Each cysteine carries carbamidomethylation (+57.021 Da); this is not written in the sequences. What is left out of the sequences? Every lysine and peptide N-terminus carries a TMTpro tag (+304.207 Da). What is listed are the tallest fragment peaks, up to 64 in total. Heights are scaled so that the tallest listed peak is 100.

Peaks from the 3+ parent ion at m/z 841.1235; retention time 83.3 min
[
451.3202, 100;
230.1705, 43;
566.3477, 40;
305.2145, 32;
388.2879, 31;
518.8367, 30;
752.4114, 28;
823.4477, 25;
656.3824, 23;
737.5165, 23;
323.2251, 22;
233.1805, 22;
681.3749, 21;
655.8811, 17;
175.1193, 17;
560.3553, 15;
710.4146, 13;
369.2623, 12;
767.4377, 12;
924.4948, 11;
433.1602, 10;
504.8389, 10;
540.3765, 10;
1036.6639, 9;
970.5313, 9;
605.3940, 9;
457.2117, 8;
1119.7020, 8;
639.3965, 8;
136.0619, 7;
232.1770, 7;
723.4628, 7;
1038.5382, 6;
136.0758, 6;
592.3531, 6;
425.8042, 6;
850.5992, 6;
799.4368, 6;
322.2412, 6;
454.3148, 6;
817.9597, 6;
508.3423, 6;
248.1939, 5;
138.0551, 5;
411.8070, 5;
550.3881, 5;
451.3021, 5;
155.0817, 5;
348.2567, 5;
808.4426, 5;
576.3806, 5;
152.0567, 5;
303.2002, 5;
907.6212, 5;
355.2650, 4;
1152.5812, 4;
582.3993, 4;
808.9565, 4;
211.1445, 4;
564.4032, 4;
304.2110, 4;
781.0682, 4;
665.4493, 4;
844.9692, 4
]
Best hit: KLGEM[Oxidation]WNNTAADDK, 99%
Modifications: oxidation on M5
Calculated monoisotopic mass: 2520.3464 Da
Precursor error: +0.9 ppm
Intensity explained: 48%
Cleavages seen: 13 of 13
Measured neutral mass: 2520.349 Da
Order not shown by the fragments: none
Peak assignments: cleaved tag (305.2145), b1²⁺ (369.2623), b2²⁺ (425.8042), y1 (451.3202), b3²⁺ (454.3148), b4²⁺ (518.8367), y2 (566.3477), b5²⁺ (592.3531), y3 (681.3749), b1 (737.5165), y4 (752.4114), b8²⁺ (799.4368), y5 (823.4477), b2 (850.5992), b3 (907.6212), y6 (924.4948), b4 (1036.6639), y7 (1038.5382), b5-CH4SO (1119.7020), y8 (1152.5812)

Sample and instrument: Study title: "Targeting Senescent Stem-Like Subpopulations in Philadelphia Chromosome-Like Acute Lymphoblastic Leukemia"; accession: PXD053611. organism=Mus musculus. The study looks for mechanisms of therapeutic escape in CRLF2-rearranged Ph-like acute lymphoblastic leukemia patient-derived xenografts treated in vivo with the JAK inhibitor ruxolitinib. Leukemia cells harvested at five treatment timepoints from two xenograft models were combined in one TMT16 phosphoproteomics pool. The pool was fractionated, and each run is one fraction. Recorded for this sample: run type: fraction series; material: leukemia cells from xenograft; health: CRLF2-rearranged Ph-like B-cell acute lymphoblastic leukemia; treatment: ruxolitinib in vivo; extract: TiO2 phosphopeptide enrichment; mixed channels: ruxolitinib 0, 3, 7, 28, 56 days in two xenograft models; fraction: 20. Protease used: trypsin. The instrument was Q Exactive HF, and the fragmentation method was HCD.